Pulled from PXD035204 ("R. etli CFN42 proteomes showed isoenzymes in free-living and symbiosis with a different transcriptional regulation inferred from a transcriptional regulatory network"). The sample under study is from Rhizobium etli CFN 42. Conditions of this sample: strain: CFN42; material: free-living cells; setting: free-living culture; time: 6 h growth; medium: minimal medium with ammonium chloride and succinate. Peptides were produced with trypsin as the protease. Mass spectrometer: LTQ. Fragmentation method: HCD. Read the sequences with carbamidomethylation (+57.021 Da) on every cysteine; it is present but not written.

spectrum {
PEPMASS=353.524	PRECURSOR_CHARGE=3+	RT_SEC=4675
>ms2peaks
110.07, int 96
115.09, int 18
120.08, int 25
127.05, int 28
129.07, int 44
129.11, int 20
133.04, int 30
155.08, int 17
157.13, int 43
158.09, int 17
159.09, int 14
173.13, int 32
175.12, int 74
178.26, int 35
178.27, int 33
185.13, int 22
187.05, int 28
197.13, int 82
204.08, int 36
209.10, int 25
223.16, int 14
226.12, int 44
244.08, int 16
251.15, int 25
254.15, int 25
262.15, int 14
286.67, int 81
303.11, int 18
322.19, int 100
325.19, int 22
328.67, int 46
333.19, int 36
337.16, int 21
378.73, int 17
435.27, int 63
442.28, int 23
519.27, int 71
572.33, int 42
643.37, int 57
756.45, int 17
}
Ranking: {"CAALAHIFR": "secure"}
Modifications: only the fixed ones; Monoisotopic mass: 1057.5491 Da; Backbone bonds with an ion: 6 of 8; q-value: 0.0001; Organism: Rhizobium etli
Fragment assignments: 110.07 -> immonium H, 120.08 -> immonium F, 133.04 -> a1, 157.13 -> AL-CO internal, 158.09 -> y1-NH3, 175.12 -> y1, 185.13 -> AL internal, 204.08 -> a2, 209.10 -> AH internal, 223.16 -> HI-CO internal, 251.15 -> HI internal, 286.67 -> y4++, 303.11 -> b3, 322.19 -> y2, 378.73 -> y6++, 435.27 -> y3, 572.33 -> y4, 643.37 -> y5, 756.45 -> y6